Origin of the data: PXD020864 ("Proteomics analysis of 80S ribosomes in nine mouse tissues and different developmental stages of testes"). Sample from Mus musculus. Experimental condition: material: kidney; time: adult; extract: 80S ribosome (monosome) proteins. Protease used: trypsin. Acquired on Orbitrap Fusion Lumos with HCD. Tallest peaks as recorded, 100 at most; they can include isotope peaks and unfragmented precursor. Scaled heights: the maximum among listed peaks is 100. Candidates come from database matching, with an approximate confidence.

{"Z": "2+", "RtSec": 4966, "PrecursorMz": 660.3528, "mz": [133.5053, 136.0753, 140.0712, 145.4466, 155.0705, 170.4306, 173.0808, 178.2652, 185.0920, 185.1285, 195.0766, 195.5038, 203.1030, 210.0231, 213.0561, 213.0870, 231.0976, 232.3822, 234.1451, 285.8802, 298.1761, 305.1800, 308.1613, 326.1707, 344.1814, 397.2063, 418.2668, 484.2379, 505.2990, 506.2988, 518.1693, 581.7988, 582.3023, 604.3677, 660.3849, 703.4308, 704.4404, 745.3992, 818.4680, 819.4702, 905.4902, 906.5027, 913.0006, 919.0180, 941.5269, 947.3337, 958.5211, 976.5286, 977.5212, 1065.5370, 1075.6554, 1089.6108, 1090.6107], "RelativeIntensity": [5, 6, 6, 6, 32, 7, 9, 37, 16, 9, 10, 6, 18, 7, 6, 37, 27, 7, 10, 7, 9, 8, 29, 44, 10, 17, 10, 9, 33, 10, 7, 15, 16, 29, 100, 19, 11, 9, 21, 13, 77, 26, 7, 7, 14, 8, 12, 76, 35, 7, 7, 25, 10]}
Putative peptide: ETIASDVVSLASK
Confidence in the match: 0.99
Not ruled out: -
Modifications: none
Chemical formula: C56H98N14O22
Precursor mass error: -5.3 ppm
Bonds covered: 10 of 12
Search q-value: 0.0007
Taxon: Mus musculus
Observed mass: 1318.691 Da
Residues the ladder does not order: E1-T2, S12-K13
Fragment ions:
| m/z | ion |
|---|---|
| 185.13 | internal IA |
| 203.10 | a_2 |
| 213.09 | b_2-H2O |
| 231.10 | b_2 |
| 234.15 | y_2 |
| 305.18 | y_3 |
| 326.17 | b_3-H2O |
| 344.18 | b_3 |
| 397.21 | b_4-H2O |
| 418.27 | y_4 |
| 484.24 | b_5-H2O |
| 505.30 | y_5 |
| 506.30 | y_5 iso1 |
| 604.37 | y_6 |
| 703.43 | y_7 |
| 704.44 | y_7 iso1 |
| 818.47 | y_8 |
| 819.47 | y_8 iso1 |
| 905.49 | y_9 |
| 958.52 | y_10-H2O |
| 976.53 | y_10 |
| 1089.61 | y_11 |
| 1090.61 | y_11 iso1 |